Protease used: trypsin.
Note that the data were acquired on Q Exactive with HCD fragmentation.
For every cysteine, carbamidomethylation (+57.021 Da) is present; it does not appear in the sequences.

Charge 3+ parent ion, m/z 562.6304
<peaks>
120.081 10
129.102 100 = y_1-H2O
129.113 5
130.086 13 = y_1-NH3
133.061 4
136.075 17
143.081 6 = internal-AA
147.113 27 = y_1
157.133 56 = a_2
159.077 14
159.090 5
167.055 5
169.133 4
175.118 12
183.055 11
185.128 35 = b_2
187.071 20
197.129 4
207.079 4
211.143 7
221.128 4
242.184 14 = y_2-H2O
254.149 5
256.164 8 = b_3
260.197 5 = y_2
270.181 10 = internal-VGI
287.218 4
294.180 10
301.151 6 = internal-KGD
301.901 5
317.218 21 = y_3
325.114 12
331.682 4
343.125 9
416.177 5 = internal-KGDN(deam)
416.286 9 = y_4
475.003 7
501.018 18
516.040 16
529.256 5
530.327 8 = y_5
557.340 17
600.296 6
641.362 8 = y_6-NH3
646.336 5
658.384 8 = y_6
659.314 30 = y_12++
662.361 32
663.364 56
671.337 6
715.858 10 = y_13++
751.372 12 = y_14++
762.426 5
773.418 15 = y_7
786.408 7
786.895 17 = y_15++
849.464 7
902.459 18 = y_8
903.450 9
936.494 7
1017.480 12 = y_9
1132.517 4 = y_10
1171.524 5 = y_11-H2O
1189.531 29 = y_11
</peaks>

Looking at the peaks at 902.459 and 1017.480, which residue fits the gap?
A gap of 115.021 fits asparagine (N) with deamidation, residue mass 115.027.

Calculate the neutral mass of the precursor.
The value is 1684.869 Da, the product of (m/z − 1.00728) and 3.

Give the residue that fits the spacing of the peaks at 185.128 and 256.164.
The spacing comes out at 71.036. That corresponds to alanine (A), residue mass 71.037.

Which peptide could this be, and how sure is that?
- IAALKGDN(deam)EDQNVGIK (0.98)

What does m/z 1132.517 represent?
mz=1132.517; ion=y_10; description=the last 10 residues (DNEDQNVGIK), charge 1+

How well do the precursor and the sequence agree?
Computed m/z 562.6283, giving +3.7 ppm error.